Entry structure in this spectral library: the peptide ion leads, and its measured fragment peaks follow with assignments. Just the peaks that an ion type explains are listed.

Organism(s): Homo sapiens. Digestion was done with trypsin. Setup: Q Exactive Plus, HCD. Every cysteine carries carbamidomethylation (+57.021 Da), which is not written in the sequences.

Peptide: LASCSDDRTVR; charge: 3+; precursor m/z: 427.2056
```text
mz 157.133 intens 24 "a2"
mz 175.120 intens 29 "y1"
mz 185.129 intens 14 "b2"
mz 266.171 intens 26 "y4++"
mz 323.684 intens 36 "y5++"
mz 424.718 intens 11 "y7++"
mz 496.225 intens 8 "y8-NH3++"
mz 504.732 intens 10 "y8++"
mz 548.246 intens 100 "y9++"
mz 574.766 intens 10 "y10-H2O++"
mz 575.256 intens 9 "y10-NH3++"
mz 583.763 intens 96 "y10++"
mz 744.374 intens 10 "y6-NH3"
mz 831.403 intens 15 "y7-NH3"
```
Conf.: secure, 99%

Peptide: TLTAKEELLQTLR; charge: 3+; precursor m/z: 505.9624
```text
mz 175.119 intens 17 "y1"
mz 187.144 intens 100 "a2"
mz 215.138 intens 23 "b2"
mz 389.255 intens 20 "y3"
mz 517.312 intens 60 "y4"
mz 565.332 intens 33 "y9++"
mz 630.394 intens 30 "y5"
mz 868.474 intens 16 "b8-H2O"
mz 872.527 intens 26 "y7"
mz 886.489 intens 14 "b8"
mz 1001.563 intens 35 "y8"
```
Conf.: secure, 99%

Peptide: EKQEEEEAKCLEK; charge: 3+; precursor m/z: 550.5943
```text
mz 102.055 intens 8 "a1"
mz 129.102 intens 86 "y1-H2O"
mz 130.086 intens 20 "y1-NH3"
mz 147.113 intens 31 "y1"
mz 240.134 intens 48 "b2-H2O"
mz 241.081 intens 12 "internal EE-H2O"
mz 257.161 intens 10 "internal KQ"
mz 258.109 intens 8 "internal QE"
mz 258.145 intens 13 "b2"
mz 259.092 intens 5 "internal EE"
mz 276.156 intens 7 "y2"
mz 339.186 intens 6 "y5++"
mz 358.207 intens 6 "a3"
mz 368.194 intens 10 "b3-H2O"
mz 374.704 intens 18 "y6++"
mz 386.204 intens 7 "b3"
mz 389.241 intens 5 "y3"
mz 403.166 intens 8 "internal CLE"
mz 430.222 intens 14 "y7-H2O++"
mz 494.747 intens 9 "y8-H2O++"
mz 497.238 intens 9 "b4-H2O"
mz 503.747 intens 11 "y8++"
mz 507.583 intens 9 "y12+++"
mz 507.917 intens 9 "y12+++ isotope"
mz 544.588 intens 100 "p-H2O+++"
mz 559.262 intens 6 "y9-H2O++"
mz 568.266 intens 13 "y9++"
mz 623.783 intens 17 "y10-H2O++"
mz 626.281 intens 8 "b5-H2O"
mz 632.790 intens 19 "y10++"
mz 677.366 intens 18 "y5"
mz 678.814 intens 10 "b11-H2O++"
mz 687.812 intens 34 "b11++"
mz 688.308 intens 62 "y11-NH3++"
mz 696.820 intens 26 "y11++"
mz 748.403 intens 26 "y6"
mz 755.325 intens 9 "b6-H2O"
mz 877.450 intens 13 "y7"
mz 1135.525 intens 8 "y9"
```
Conf.: secure, 99%

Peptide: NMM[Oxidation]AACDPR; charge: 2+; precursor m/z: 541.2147
```text
mz 175.119 intens 10 "y1"
mz 218.097 intens 5 "a2"
mz 272.171 intens 100 "y2"
mz 393.125 intens 9 "b3"
mz 618.270 intens 10 "y5"
mz 836.338 intens 7 "y7"
```
Conf.: secure, 98%